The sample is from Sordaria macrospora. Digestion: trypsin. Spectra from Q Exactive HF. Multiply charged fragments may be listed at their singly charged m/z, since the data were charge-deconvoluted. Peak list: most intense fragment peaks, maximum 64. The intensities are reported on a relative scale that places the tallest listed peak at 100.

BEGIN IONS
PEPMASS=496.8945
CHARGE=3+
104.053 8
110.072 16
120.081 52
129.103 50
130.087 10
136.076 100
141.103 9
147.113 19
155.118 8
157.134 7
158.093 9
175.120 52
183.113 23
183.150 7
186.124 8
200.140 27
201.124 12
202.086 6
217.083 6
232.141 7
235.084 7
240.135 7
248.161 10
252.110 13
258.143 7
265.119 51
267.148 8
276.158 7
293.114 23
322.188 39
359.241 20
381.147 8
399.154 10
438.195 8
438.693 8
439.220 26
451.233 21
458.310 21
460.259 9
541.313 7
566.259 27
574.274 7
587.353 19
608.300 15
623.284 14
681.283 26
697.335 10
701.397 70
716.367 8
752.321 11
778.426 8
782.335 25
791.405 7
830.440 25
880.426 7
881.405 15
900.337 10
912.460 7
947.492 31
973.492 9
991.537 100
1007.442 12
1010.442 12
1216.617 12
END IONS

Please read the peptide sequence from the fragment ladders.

The neutral mass is 1487.662 Da for the 3+ precursor at m/z 496.8945.

y series, C-terminal residue first, counted from water plus a proton (19.018):
y1 175.120: +156.102 = R
y2 322.188: +147.068 = F
y3 451.233: +129.045 = E
y4 566.259: +115.026 = D
y5 681.283: +115.024 = D
y6 782.335: +101.052 = T
y7 881.405: +99.070 = V
y8 1010.442: +129.037 = E
Subtract the last y ion from the whole peptide (MH+): 478.23 = a gap of unknown composition

What the steps support is {478.23}EVTDDEFR; they leave the rest open.

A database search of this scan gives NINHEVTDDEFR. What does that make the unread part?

- NINH: calculated 478.229, observed 478.23
Calculated mass 1487.664 Da; observed 1487.662 Da.

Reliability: confident
Interpreted peaks: y1 = 175.120, y2 = 322.188, y3 = 451.233, y4 = 566.259, y5 = 681.283, y6 = 782.335, y7 = 881.405, y8 = 1010.442, y1-NH3 = 158.093, a2 = 200.140, imm H = 110.072, imm F = 120.081